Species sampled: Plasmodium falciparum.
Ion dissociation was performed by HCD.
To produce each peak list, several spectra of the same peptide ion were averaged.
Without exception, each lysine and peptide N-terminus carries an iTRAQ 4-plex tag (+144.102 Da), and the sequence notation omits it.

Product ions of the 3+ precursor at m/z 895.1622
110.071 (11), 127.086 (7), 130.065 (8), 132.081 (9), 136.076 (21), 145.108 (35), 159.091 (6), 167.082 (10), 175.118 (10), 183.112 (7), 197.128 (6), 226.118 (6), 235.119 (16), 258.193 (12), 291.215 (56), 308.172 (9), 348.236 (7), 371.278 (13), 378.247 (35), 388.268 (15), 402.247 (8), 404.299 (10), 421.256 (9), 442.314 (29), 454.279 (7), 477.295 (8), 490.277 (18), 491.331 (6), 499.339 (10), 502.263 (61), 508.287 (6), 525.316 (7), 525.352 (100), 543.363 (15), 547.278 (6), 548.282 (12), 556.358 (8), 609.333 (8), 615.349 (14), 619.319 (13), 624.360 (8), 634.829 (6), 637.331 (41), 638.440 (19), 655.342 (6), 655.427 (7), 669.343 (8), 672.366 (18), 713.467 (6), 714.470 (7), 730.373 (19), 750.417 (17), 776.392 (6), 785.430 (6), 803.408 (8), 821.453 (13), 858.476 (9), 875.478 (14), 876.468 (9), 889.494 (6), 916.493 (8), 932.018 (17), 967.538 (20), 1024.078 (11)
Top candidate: YISELAITTRPHQIIMPSAIER (confidence 0.99)
Modified residues: only the fixed ones; Elemental formula: C117[13C]3H199N32[15N]O34S
Labelled peaks:
m/z 637.331: b4
m/z 145.108: whole tag
m/z 136.076: imm(Y)
m/z 967.538: y17²⁺
m/z 490.277: b3-H2O
m/z 672.366: y6
m/z 750.417: b5
m/z 932.018: y16²⁺
m/z 875.478: y15²⁺
m/z 821.453: b6
m/z 619.319: b4-H2O
m/z 110.071: imm(H)
m/z 1024.078: y18²⁺
m/z 175.118: y1
m/z 308.172: b1
m/z 421.256: b2
m/z 916.493: y8
m/z 609.333: a4
m/z 803.408: y7
m/z 508.287: b3
m/z 889.494: precursor-NH3³⁺
m/z 655.342: y6-NH3